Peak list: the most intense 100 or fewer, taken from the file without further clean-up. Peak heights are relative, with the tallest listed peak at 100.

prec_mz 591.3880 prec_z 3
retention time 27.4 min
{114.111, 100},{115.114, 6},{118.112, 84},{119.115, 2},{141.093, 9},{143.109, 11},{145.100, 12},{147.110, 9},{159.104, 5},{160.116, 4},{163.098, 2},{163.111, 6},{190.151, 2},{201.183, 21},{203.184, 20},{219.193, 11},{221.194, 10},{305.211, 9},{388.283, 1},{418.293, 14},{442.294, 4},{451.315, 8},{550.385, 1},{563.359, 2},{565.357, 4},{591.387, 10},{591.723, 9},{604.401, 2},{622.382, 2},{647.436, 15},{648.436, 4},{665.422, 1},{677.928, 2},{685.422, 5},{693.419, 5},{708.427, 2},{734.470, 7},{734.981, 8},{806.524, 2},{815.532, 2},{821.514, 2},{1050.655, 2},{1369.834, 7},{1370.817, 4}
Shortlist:
1) [+304.2054]-LFGAK[+304.2054]PVK[+304.2054] (prob. 0.99)
Mods: an iTRAQ 8-plex tag on the N-terminus, an iTRAQ 8-plex tag on K5 and an iTRAQ 8-plex tag on K8
Elemental formula: C63[13C]21H142N19[15N]3O18
Mass error: -3.7 ppm
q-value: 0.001
Observed mass: 1771.142 Da
Annotated peaks:
451.315: y1
550.385: y2
647.436: y3
604.401: y6(2+)
677.928: y7(2+)
418.293: b1
565.357: b2
622.382: b3
693.419: b4
563.359: b5(2+)
665.422: a4
591.387: precursor(3+)
708.427: internal FGAK[+304.2054]
305.211: cleaved tag
114.111: tag reporter
115.114: tag reporter
118.112: tag reporter
119.115: tag reporter
591.723: precursor(3+) M+1
648.436: y3 M+1

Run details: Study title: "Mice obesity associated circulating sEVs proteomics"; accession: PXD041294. Experimental condition: organism: Mus musculus; strain: C57BL/6; material: circulating small extracellular vesicles from blood; extract: ultracentrifugation-purified small extracellular vesicles, tryptic peptides; diet: control diet and high fat diet samples mixed (iTRAQ). Cleaved with trypsin. MS/MS acquired on Q Exactive.